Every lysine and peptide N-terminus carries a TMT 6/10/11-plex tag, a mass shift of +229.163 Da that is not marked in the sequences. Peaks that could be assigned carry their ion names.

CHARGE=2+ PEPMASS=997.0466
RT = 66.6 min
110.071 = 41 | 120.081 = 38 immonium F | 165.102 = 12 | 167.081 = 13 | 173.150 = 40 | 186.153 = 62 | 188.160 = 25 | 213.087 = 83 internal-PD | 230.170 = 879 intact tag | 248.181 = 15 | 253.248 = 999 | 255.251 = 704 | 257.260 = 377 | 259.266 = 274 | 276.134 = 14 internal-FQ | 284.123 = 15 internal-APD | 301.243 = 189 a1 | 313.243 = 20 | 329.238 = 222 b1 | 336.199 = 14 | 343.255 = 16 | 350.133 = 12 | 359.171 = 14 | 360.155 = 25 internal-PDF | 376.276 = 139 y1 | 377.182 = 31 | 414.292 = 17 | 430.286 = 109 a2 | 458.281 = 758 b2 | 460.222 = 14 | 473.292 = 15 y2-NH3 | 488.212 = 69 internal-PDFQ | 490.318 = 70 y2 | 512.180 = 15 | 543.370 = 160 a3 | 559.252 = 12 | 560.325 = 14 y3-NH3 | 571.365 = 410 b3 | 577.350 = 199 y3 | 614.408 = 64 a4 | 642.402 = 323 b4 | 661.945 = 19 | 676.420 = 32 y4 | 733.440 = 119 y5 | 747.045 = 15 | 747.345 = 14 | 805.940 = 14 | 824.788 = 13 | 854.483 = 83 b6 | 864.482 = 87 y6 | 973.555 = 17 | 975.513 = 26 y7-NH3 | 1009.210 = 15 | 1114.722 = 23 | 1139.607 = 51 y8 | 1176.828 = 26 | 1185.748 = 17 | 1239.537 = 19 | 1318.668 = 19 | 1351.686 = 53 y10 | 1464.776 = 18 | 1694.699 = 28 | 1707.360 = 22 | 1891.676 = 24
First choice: VELAPDFQMGVSNK
Estimated probability: 99%
Alternative assignments: nothing close
Elemental formula: C83[13C]8H147N19[15N]2O26S; Intensity explained: 58%; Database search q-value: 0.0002; Measured neutral mass: 1992.079 Da

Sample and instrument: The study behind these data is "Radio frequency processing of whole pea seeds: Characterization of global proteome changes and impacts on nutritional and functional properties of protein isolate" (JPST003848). Biological source: Lathyrus oleraceus subsp. oleraceus. The digest was prepared with trypsin. What were the spectra measured on? Q Exactive.